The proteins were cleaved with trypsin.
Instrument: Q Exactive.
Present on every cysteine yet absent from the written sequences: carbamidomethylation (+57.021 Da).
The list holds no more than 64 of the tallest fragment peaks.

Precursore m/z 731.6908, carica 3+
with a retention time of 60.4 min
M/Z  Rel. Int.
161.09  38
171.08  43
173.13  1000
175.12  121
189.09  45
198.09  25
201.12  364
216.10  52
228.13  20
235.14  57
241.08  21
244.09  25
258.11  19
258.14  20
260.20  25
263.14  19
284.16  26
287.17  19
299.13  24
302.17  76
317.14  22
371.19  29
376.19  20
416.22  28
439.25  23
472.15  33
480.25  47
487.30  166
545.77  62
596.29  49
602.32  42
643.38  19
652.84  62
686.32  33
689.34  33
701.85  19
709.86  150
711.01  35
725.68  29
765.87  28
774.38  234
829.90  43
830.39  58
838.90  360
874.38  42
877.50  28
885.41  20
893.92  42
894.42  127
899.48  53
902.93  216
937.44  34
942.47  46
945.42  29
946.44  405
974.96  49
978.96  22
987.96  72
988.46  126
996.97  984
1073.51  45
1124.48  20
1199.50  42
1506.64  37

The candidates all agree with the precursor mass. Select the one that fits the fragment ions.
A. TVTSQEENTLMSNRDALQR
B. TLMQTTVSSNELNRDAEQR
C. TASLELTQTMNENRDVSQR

It is A, TVTSQEENTLMSNRDALQR. Matched b and y ions by option: 14 for A, 2 for B and 1 for C.

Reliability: 99%
Peak annotations:
ion	m/z
internal-TS-CO	161.09
internal-TS-H2O	171.08
a2	173.13
y1	175.12
internal-TS	189.09
internal-SQ-H2O	198.09
b2	201.12
internal-SQ	216.10
internal-EN	244.09
internal-QE	258.11
b3-H2O	284.16
internal-TSQ-H2O	299.13
b3	302.17
internal-TSQ	317.14
b4-H2O	371.19
y8++	480.25
y4	487.30
y9++	545.77
y5	602.32
y11++	652.84
y12++	709.86
precursor-H2O+++	725.68
y13-NH3++	765.87
y13++	774.38
y14-H2O++	829.90
y14-NH3++	830.39
y14++	838.90
y15-H2O++	893.92
y15-NH3++	894.42
y15++	902.93
y8-NH3	942.47
y16++	946.44
y17-H2O++	987.96
y17-NH3++	988.46
y17++	996.97
y9-NH3	1073.51